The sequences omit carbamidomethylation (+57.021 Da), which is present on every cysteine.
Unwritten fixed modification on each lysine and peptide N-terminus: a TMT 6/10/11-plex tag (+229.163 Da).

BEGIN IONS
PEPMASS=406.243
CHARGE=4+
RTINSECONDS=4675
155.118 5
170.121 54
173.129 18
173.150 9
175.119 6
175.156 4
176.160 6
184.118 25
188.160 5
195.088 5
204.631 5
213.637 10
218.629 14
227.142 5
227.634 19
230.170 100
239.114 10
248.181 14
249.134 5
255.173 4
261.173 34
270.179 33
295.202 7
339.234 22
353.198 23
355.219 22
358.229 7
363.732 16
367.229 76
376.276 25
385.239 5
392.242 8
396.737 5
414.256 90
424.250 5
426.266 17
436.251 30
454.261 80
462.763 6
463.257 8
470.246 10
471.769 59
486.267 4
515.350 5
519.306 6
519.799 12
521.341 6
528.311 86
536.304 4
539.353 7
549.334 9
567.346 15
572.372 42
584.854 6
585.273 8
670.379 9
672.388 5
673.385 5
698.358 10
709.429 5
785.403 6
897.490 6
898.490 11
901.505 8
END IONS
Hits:
  HSILDTHGRK | 99%
Mods: only the fixed ones
Formula: C65[13C]8H122N20[15N]2O19
Monoisotopic mass: 1620.9466 Da
Organism: Homo sapiens
Observed mass: 1620.943 Da
Matched peaks:
230.17	intact tag
414.26	y(5)++
528.31	y(7)++
454.26	b(2)
367.23	b(1)
471.77	y(6)++
572.37	y(3)-NH3
436.25	b(2)-H2O
376.28	y(1)
184.12	b(1)++
339.23	a(1)
355.22	y(4)-NH3++
227.63	b(2)++
426.27	a(2)
363.73	y(4)++
567.35	b(3)
218.63	b(2)-H2O++
519.80	y(7)-NH3++
239.11	int(TH)
549.33	b(3)-H2O
463.26	y(6)-NH3++
539.35	a(3)
295.20	y(3)++
584.85	y(8)++
519.31	y(7)-H2O++
462.76	y(6)-H2O++
195.09	int(HG)
709.43	y(4)-NH3
515.35	y(2)-NH3

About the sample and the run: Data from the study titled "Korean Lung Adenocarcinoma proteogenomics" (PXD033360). organism=Homo sapiens. Recorded for this sample: material: lung tissue; clinical group: never-smoker lung adenocarcinoma without EGFR or ALK alteration; extract: tryptic peptides, high-pH reversed-phase fraction, global proteome; fraction: 9. Enzymatic digestion was performed using trypsin. Instrument = Q Exactive; fragmentation = HCD.